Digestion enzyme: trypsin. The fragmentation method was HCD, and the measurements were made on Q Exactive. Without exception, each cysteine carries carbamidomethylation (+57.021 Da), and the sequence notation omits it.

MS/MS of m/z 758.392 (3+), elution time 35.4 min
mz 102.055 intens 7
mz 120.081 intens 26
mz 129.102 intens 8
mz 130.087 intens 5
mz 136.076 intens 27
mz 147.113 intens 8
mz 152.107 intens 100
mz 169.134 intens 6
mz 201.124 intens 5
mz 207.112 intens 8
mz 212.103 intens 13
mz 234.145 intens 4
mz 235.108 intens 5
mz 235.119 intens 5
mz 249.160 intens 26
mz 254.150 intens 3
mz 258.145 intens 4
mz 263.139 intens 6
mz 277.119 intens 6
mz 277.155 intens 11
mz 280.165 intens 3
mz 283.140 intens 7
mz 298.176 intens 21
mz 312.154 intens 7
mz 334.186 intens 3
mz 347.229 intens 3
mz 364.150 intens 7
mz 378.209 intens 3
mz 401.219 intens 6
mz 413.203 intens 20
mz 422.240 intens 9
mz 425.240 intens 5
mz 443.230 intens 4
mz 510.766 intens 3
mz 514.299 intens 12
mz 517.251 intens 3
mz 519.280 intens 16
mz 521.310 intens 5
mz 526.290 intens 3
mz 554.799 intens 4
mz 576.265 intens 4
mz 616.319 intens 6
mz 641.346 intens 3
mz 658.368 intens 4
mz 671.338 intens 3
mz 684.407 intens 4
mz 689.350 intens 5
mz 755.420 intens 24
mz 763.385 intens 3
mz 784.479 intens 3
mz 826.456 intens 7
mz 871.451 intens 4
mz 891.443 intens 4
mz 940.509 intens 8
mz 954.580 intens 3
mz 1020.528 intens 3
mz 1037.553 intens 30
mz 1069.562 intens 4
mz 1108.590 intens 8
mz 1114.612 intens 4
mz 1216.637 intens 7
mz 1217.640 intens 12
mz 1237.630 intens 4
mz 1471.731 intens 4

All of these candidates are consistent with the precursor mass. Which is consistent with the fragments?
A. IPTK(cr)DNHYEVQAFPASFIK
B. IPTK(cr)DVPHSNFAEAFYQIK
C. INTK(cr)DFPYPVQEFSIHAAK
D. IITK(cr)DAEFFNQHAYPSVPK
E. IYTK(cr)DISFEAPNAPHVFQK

Which one? E, IYTK(cr)DISFEAPNAPHVFQK.

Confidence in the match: secure, 99%
Peak identities: 147.113 is y1, 422.240 is y3, 521.310 is y4, 658.368 is y5, 755.420 is y6, 826.456 is y7, 940.509 is y8, 1037.553 is y9, 519.280 is y9^2+, 1108.590 is y10, 554.799 is y10^2+, 1237.630 is y11, 1471.731 is y13, 277.155 is b2, 689.350 is b5, 129.102 is y1-18, 130.087 is y1-17, 258.145 is y2-17, 641.346 is y5-17, 1020.528 is y9-17, 510.766 is y9-17^2+, 671.338 is b5-18, 871.451 is b7-18, 249.160 is a2, 201.124 is int(IS), 207.112 is int(SF-28), 212.103 is int(PN), 235.108 is int(SF), 235.119 is int(PH), 277.119 is int(FE), 280.165 is int(TK(cr)-18), 283.140 is int(APN), 298.176 is int(TK(cr)), 312.154 is int(K(cr)D), 334.186 is int(PHV), 364.150 is int(SFE), 413.203 is int(TK(cr)D), 425.240 is int(K(cr)DI), 517.251 is int(PNAPH), 526.290 is int(TK(cr)DI), 576.265 is int(YTK(cr)D), 616.319 is int(PNAPHV), 102.055 is E immonium, 120.081 is F immonium, 136.076 is Y immonium